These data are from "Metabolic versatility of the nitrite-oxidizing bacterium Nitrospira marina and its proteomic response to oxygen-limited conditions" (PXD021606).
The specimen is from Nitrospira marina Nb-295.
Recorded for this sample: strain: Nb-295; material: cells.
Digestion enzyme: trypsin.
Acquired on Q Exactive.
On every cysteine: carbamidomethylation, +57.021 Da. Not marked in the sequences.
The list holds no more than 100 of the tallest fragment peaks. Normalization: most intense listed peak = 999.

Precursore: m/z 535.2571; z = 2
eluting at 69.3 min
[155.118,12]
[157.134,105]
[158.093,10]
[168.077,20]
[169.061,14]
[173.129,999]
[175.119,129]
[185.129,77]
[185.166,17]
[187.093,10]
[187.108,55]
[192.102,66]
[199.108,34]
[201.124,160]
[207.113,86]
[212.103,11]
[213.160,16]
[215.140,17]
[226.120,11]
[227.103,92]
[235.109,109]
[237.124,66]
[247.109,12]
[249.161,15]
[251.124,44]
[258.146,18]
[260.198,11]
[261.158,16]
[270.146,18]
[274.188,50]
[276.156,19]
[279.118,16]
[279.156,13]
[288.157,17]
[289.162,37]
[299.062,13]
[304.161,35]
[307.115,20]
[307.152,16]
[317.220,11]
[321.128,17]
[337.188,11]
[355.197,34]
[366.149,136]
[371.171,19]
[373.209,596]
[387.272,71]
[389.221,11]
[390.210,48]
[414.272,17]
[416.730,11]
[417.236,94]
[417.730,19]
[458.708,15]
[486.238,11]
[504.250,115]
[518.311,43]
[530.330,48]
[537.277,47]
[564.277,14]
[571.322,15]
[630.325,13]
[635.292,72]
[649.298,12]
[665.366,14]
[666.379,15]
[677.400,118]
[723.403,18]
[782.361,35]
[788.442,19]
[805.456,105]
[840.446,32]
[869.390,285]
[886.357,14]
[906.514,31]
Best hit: TVSFMMPEK
How sure: confident, 99%
Chemical formula: C47H76N10O14S2; Error: +1.2 ppm; Share of listed intensity explained: 63%; Bond coverage: 6 of 8; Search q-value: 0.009; Observed mass: 1068.500 Da; Order not shown by the fragments: T1-V2, E8-K9
Annotation: 276.156: y2, 373.209: y3, 504.250: y4, 635.292: y5, 782.361: y6, 869.390: y7, 201.124: b2, 288.157: b3, 258.146: y2-H2O, 355.197: y3-H2O, 486.238: y4-H2O, 270.146: b3-H2O, 173.129: a2, 187.108: VS internal, 199.108: PE-CO internal, 207.113: SF-CO internal, 227.103: PE internal, 235.109: SF internal, 251.124: FM-CO internal, 279.118: FM internal, 366.149: SFM internal